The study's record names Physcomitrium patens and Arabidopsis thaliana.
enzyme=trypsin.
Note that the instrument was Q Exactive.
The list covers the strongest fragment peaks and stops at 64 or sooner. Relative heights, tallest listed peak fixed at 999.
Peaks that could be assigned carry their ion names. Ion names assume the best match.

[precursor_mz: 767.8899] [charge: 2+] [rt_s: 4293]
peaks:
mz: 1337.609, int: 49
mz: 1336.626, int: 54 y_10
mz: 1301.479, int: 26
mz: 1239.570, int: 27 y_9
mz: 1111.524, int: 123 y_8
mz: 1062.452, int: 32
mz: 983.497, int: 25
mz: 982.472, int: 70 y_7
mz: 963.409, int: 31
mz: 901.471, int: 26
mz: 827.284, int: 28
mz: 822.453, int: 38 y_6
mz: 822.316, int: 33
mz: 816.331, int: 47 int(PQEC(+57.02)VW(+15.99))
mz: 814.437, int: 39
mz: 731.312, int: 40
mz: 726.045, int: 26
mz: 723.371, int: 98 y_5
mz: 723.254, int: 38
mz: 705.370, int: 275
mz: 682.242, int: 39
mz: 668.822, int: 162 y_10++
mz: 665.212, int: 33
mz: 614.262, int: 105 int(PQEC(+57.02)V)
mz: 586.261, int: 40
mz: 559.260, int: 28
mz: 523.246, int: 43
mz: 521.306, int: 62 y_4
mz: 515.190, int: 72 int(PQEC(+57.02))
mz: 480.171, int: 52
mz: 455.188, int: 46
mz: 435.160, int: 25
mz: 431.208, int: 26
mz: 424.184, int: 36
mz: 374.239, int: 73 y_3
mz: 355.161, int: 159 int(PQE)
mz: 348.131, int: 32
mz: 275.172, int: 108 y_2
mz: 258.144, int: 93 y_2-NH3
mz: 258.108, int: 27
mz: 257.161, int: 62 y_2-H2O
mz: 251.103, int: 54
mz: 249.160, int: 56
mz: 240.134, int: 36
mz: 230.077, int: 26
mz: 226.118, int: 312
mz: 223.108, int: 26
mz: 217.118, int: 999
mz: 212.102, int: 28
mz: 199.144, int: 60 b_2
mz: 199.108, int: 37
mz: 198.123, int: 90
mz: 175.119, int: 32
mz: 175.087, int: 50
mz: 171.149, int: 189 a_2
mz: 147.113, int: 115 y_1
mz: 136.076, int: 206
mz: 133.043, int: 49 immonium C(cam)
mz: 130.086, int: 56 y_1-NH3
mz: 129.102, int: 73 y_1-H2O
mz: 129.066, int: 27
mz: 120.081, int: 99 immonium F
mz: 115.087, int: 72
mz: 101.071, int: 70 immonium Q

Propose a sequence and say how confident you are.
VVPQEC(+57.02)VW(+15.99)FVQK [high, 90%]

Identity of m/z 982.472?
That peak, m/z 982.472, is y_7: the last 7 residues (CVWFVQK), charge 1+.